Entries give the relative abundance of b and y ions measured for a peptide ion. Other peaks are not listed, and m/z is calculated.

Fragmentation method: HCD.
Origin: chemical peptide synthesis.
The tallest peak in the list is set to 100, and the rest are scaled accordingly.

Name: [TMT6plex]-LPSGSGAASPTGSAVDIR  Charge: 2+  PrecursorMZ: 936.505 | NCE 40
175.1190 26 y1
288.2030 100 y2
343.2543 31 b1
403.2299 2 y3
440.3070 2 b2
527.3391 2 b3
573.3355 1 y5
584.3605 2 b4
660.3675 1 y6
671.3926 2 b5
717.3890 3 y7
728.4140 4 b6
799.4511 6 b7
870.4882 5 b8
915.4894 7 y9
957.5203 6 b9
1002.5214 3 y10
1073.5586 2 y11
1144.5957 1 y12
1201.6172 2 y13
1345.6707 1 y15
1432.7026 1 y16
1529.7554 7 y17

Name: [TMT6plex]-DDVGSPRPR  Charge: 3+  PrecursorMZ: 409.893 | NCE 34
175.1190 62 y1
263.1664 14 y4 2+
272.1717 23 y2
306.6824 3 y5 2+
335.1932 8 y6 2+
345.1971 14 b1
384.7274 67 y7 2+
428.2728 2 y3
442.2408 17 y8 2+
460.2241 100 b2
478.7536 3 b7 2+
525.3256 6 y4
527.2800 4 b8 2+
559.2925 13 b3
612.3576 3 y5
616.3140 35 b4
669.3791 9 y6
703.3460 9 b5
800.3987 1 b6

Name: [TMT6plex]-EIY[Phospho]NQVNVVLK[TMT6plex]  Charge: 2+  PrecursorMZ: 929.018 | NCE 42
359.2128 100 b1
376.2757 88 y1
472.2969 45 b2
489.3598 57 y2
588.4282 35 y3
687.4966 10 y4
715.3265 17 b3
801.5396 12 y5
829.3694 17 b4
900.6080 6 y6
957.4280 22 b5
1056.4965 6 b6
1170.5394 9 b7
1269.6078 4 b8
1368.6761 1 b9

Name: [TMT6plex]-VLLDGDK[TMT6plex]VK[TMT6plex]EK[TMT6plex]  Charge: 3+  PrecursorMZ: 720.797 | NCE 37
329.2386 54 b1
376.2757 30 y1
431.7917 3 y3 2+
442.3227 35 b2
481.3260 4 y4 2+
505.3183 11 y2
555.4067 16 b3
600.3737 6 b7 2+
649.9078 5 b8 2+
659.9549 96 y5 2+
670.4337 69 b4
717.4684 3 y6 2+
727.4551 2 b5
745.9791 100 y7 2+
803.4926 19 y8 2+
828.5368 6 b9 2+
842.4821 29 b6
860.0346 21 y9 2+
862.5762 11 y3
893.0581 7 b10 2+
916.5767 34 y10 2+
961.6447 3 y4

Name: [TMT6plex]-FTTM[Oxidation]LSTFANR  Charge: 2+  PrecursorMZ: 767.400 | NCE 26
175.1190 78 y1
289.1619 12 y2
360.1990 13 y3
377.2386 100 b1
478.2863 38 b2
507.2674 16 y4
579.3340 30 b3
608.3151 15 y5
695.3471 38 y6
808.4312 27 y7
839.4534 35 b5
926.4855 18 b6
955.4666 18 y8
1027.5332 26 b7
1056.5143 24 y9
1157.5619 80 y10
1174.6016 22 b8
1245.6387 18 b9
1359.6816 30 b10

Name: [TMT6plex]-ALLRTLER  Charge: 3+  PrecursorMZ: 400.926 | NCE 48
175.1190 68 y1
301.2073 100 b1
304.1616 13 y2
337.7008 1 y5 2+
342.2419 12 b4 2+
392.7657 2 b5 2+
394.2429 2 y6 2+
414.2914 50 b2
417.2456 13 y3
450.7849 2 y7 2+
518.2933 15 y4
527.3754 9 b3

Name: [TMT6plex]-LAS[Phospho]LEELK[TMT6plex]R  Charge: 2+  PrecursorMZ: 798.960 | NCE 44
175.1190 73 y1
343.2543 100 b1
414.2914 45 b2
532.3768 10 y2
645.4609 24 y3
774.5035 21 y4
903.5461 4 y5
1016.6302 6 y6

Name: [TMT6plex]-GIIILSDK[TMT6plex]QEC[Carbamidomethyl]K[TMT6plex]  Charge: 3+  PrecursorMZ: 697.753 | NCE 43
287.1917 77 b1
376.2757 26 y1
400.2757 100 b2
513.3598 74 b3
536.3064 22 y2
575.8364 24 y5 2+
626.4438 37 b4
633.3499 2 y6 2+
649.9260 2 b8 2+
665.3490 13 y3
676.8658 4 y7 2+
713.9553 2 b9 2+
733.4079 5 y8 2+
739.5280 14 b5
778.4766 1 b10 2+
789.9499 3 y9 2+
793.4075 12 y4
826.5599 4 b6
846.4919 2 y10 2+
941.5869 12 b7
1150.6654 2 y5
1265.6924 1 y6
1352.7244 3 y7
1465.8085 1 y8

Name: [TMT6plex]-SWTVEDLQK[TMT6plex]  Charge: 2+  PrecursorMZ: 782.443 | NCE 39
317.2022 100 b1
376.2757 85 y1
503.2816 47 b2
504.3343 44 y2
604.3292 70 b3
617.4184 88 y3
703.3976 31 b4
732.4453 32 y4
832.4402 25 b5
861.4879 26 y5
947.4672 75 b6
960.5563 17 y6
1060.5513 13 b7
1061.6040 16 y7
1188.6099 9 b8
1247.6833 7 y8

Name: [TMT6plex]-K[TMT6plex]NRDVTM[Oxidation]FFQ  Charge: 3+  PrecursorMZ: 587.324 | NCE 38
147.0764 84 y1
294.1448 29 y2
294.2177 4 b1 2+
429.2897 5 b3 2+
486.8032 29 b4 2+
536.3374 8 b5 2+
586.8612 67 b6 2+
660.3789 100 b7 2+
733.9131 29 b8 2+
807.4473 4 b9 2+

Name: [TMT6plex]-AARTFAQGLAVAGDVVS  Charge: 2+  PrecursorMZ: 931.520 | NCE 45
205.1183 4 y2
301.2073 17 b1
372.2444 5 b2
516.7930 78 b8 2+
528.3455 7 b3
573.3351 100 b9 2+
608.8536 90 b10 2+
629.3932 3 b4
658.3878 19 b11 2+
693.9064 6 b12 2+
776.4617 3 b5
779.9306 12 b14 2+
830.4618 19 y9
847.4988 10 b6
975.5573 5 b7
1015.5419 26 y11
1032.5787 21 b8
1145.6628 9 b9
1216.7000 10 b10
1558.8539 4 b14

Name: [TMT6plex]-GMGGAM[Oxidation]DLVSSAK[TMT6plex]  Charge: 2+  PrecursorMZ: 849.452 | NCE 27
287.1917 16 b1
376.2757 57 y1
418.2321 36 b2
447.3128 27 y2
475.2536 14 b3
532.2751 12 b4
534.3448 32 y3
603.3122 23 b5
621.3769 75 y4
706.3597 3 y12 2+
720.4453 30 y5
750.3476 10 b6
833.5294 100 y6
865.3745 68 b7
948.5563 18 y7
978.4586 17 b8
1077.5270 29 b9
1095.5917 7 y8
1164.5591 9 b10
1166.6288 4 y9
1223.6503 5 y10
1251.5911 7 b11
1280.6718 12 y11
1322.6282 9 b12
1411.7123 3 y12

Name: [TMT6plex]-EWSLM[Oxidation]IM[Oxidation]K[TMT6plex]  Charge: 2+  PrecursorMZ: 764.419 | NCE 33
359.2128 100 b1
376.2757 41 y1
523.3112 16 y2
545.2921 39 b2
585.3167 2 y7 2+
632.3242 39 b3
636.3952 12 y3
745.4082 36 b4
783.4306 5 y4
892.4436 12 b5
896.5146 2 y5
983.5467 3 y6
1005.5276 5 b6
1169.6260 3 y7